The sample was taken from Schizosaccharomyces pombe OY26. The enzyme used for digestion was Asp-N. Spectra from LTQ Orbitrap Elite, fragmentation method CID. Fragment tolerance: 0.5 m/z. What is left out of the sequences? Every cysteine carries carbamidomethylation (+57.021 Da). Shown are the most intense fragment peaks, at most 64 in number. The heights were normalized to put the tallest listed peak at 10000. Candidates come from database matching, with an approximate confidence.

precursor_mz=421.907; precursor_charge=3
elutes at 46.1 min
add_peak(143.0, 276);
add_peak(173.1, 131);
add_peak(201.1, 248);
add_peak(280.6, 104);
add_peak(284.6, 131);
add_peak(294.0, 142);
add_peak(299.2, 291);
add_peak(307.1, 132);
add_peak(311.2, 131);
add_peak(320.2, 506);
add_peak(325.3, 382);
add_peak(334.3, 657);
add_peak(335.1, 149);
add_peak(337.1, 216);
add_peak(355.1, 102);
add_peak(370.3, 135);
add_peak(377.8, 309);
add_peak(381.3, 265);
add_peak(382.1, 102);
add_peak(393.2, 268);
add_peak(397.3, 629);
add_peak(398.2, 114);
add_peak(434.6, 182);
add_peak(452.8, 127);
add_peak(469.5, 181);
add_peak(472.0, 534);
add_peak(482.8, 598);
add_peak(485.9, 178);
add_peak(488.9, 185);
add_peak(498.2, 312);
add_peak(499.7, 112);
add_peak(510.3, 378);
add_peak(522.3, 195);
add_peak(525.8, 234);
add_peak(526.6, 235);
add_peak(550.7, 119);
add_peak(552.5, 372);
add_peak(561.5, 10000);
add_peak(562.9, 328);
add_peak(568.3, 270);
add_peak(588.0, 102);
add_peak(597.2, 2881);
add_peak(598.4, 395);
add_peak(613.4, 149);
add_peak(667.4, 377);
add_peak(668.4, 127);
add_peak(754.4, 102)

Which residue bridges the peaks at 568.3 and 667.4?
The interval measures 99.1 and matches valine (V), residue mass 99.1.

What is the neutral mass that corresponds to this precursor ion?
Neutral mass: 1262.699 Da; formula: (m/z − 1.00728) × 3.

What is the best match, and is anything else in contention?
- AAARPTVSIYSK (almost certain)

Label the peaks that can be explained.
[(561.5, "y10++"), (597.2, "y5 or y11++"), (334.3, "b7++"), (397.3, "y3"), (510.3, "y4"), (667.4, "b7"), (377.8, "b8++"), (299.2, "y5++"), (143.0, "b2"), (568.3, "b6"), (525.8, "y9++"), (668.4, "b7 isotope"), (398.2, "y3 isotope")]

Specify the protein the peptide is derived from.
Large ribosomal subunit protein uL4A (rpl402, P35679), residues 2 to 13.

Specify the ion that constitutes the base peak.
m/z 561.5 is labelled y10++, which refers to the last 10 residues (ARPTVSIYSK), charge 2+.